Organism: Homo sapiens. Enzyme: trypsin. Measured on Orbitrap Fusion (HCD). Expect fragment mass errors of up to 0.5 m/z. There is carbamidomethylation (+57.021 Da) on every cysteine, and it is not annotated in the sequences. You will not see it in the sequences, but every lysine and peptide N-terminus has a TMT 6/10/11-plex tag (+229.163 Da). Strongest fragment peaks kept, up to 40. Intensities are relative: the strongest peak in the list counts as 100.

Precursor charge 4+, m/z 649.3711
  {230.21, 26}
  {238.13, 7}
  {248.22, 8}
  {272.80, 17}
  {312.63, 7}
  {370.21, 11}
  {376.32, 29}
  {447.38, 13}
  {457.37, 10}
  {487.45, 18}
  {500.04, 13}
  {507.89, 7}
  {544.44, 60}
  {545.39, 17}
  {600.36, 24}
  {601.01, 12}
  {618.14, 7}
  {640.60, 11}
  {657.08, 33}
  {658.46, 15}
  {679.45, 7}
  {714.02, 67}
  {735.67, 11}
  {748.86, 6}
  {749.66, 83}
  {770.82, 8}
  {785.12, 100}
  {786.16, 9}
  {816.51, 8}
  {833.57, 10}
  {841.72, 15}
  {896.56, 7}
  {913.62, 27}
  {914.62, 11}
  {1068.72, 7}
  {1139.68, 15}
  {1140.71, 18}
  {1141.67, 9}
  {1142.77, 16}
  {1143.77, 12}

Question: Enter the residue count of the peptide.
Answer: Peptide length = 18 residues.

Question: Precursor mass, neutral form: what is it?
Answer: With 1.00728 as the proton mass, (m/z − 1.00728) × 4 = 2593.455 Da.

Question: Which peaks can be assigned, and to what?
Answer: 272.80 y3++; 376.32 y1+; 447.38 y2+; 457.37 y7++; 487.45 b4++; 544.44 y3+; 545.39 y3+ isotope; 600.36 b6++; 657.08 b7++; 658.46 y4+; 714.02 b8++; 749.66 b9++; 785.12 b10++; 816.51 y6+; 841.72 b11++; 896.56 y7-NH3+; 913.62 y7+; 914.62 y7+ isotope

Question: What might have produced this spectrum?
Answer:
#1 CKPEPELNAAIPSANPAK	99%

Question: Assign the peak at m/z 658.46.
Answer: The annotation at m/z 658.46 is y4+, which stands for the last 4 residues (NPAK), charge 1+.

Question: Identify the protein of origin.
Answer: Programmed cell death 6-interacting protein (PDCD6IP, Q8WUM4), residues 524 to 541.